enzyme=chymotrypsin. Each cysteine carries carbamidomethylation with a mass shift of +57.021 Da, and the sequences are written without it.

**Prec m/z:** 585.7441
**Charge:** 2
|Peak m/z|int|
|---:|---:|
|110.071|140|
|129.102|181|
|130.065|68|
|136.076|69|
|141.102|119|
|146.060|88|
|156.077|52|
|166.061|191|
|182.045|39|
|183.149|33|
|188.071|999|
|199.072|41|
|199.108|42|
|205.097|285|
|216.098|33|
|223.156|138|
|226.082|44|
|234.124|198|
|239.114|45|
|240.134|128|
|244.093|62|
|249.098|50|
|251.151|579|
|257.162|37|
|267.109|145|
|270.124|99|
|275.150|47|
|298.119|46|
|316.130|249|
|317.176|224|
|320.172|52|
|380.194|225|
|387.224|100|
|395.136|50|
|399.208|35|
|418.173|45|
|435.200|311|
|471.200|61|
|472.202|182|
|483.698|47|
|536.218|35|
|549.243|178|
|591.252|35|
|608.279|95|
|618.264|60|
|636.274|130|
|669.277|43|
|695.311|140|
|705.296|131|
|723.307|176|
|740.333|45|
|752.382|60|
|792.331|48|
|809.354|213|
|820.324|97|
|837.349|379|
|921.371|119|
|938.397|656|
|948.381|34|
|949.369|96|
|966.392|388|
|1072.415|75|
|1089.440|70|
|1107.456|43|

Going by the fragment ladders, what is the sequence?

Precursor m/z 585.7441, charge 2+, neutral mass 1169.474 Da.

From the N-terminus, the b series, with one proton (1.007) as its origin:
b2 320.172: +319.165 = a gap consistent with R + Y
b3 435.200: +115.028 = D
b4 549.243: +114.043 = N
b5 636.274: +87.031 = S
b6 723.307: +87.033 = S
b7 837.349: +114.042 = N
b8 966.392: +129.043 = E
From the last b ion to the whole peptide (MH+, less water): 186.08 = W

These steps get as far as {319.165}DNSSNEW, leaving the gaps open.

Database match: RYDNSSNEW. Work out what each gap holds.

The gap of 319.165 is RY, calculated 319.164.
The whole peptide comes to 1169.474 Da, against 1169.474 measured.

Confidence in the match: secure, 99%
Peak annotations: immonium Y = 136.076; y1 = 205.097; y2-H2O = 316.130; b2 = 320.172; b3-NH3 = 418.173; b3 = 435.200; b8^2+ = 483.698; b4 = 549.243; a5 = 608.279; b5-H2O = 618.264; b5 = 636.274; a6 = 695.311; b6-H2O = 705.296; b6 = 723.307; a7 = 809.354; b7-NH3 = 820.324; b7 = 837.349; a8 = 938.397; b8-H2O = 948.381; b8-NH3 = 949.369; b8 = 966.392